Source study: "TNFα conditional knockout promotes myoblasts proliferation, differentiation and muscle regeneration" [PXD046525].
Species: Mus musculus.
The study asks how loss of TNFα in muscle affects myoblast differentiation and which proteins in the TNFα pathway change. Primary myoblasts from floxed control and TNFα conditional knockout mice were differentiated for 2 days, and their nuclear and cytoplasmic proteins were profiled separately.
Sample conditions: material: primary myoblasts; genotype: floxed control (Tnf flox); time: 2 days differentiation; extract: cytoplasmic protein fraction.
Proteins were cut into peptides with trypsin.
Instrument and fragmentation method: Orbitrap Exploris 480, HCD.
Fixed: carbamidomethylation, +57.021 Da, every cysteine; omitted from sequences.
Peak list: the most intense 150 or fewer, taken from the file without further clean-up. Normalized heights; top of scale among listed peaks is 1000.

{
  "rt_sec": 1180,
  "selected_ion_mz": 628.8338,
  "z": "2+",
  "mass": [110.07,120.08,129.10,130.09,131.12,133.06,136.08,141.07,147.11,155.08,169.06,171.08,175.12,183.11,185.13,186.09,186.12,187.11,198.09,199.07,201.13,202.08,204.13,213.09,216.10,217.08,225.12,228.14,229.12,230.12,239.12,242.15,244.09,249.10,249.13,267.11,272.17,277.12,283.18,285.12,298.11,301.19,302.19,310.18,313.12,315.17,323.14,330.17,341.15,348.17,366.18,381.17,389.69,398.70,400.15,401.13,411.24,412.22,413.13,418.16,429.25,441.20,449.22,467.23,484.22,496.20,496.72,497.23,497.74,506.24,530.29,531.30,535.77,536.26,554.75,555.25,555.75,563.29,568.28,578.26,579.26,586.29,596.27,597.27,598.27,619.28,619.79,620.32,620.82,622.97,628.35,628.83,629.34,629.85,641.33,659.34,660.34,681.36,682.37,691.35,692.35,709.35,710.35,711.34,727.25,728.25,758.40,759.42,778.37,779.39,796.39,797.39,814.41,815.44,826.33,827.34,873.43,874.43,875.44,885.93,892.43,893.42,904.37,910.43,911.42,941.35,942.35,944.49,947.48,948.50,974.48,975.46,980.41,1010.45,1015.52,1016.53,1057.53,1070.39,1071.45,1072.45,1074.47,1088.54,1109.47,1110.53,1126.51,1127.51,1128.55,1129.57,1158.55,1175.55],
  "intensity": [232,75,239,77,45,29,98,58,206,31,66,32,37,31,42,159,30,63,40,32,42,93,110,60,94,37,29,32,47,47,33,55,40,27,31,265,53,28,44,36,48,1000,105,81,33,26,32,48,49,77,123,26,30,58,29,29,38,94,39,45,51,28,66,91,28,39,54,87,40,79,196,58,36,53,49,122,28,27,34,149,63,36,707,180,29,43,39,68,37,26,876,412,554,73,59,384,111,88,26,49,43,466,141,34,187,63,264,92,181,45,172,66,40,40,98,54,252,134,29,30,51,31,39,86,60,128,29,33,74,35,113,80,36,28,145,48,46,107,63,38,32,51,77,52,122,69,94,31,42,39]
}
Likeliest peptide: KADKLDFEYK
Confidence in the match: highly likely
Lower-ranked matches: n/a
Modified residues: none
Elemental formula: C58H89N13O18
Calculated monoisotopic mass: 1255.6449 Da
Matched intensity: 14%
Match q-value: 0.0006
From protein: Protein Hook homolog 3 (Hook3, Q8BUK6)
Location: 388-397
Protein's organism: Mus musculus
Precursor neutral mass: 1255.653 Da
Order taken from the database: L5-D6, F7-E8
Peak labels:
628.83: prec++
129.10: y1-H2O
147.11: y1
796.39: y6-H2O
136.08: Imm-Y
1128.55: y9
310.18: y2
130.09: y1-NH3
120.08: Imm-F
947.48: b8
620.32: prec-NH3++
797.39: y6-H2O 13C
398.70: y6-H2O++
1110.53: b9
1057.53: y8
814.41: y6
586.29: y4
568.28: y4-H2O
183.11: b2-NH3
315.17: b3